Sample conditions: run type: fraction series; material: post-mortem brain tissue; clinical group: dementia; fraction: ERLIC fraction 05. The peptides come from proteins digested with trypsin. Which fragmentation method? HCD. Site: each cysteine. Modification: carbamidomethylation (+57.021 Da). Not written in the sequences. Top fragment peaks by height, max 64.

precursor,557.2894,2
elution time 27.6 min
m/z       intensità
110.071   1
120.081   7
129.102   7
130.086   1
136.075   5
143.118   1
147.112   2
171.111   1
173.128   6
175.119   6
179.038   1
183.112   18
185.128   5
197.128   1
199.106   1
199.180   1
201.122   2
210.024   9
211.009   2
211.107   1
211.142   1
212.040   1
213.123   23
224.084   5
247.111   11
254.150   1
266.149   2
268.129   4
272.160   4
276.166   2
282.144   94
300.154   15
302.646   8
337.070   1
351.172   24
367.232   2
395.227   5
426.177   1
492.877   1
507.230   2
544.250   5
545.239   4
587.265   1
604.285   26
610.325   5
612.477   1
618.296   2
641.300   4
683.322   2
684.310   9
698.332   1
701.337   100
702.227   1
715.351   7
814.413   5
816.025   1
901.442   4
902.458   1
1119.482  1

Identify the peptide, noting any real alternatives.
[Acetyl]-GLSLPPACTR [99%]

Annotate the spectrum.
LS-CO internal (173.128), y1 (175.119), LS-H2O internal (183.112), a2 (185.128), LS internal (201.122), LP internal (211.142), b2 (213.123), PPA internal (266.149), a3 (272.160), y2 (276.166), b3-H2O (282.144), b3 (300.154), y5++ (302.646), y6++ (351.172), b4-H2O (395.227), PPAC internal (426.177), y4 (507.230), y5 (604.285), y6-H2O (683.322), y6-NH3 (684.310), y6 (701.337), y7 (814.413)

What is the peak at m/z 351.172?
For m/z 351.172, the assignment is y6++: the last 6 residues (PPACTR), charge 2+.

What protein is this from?
Creatine kinase S-type, mitochondrial (CKMT2, P17540), residues 173 to 182; number of other genes with the same peptide: 1.

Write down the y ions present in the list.
y1, y2, y4, y5, y6 and y7.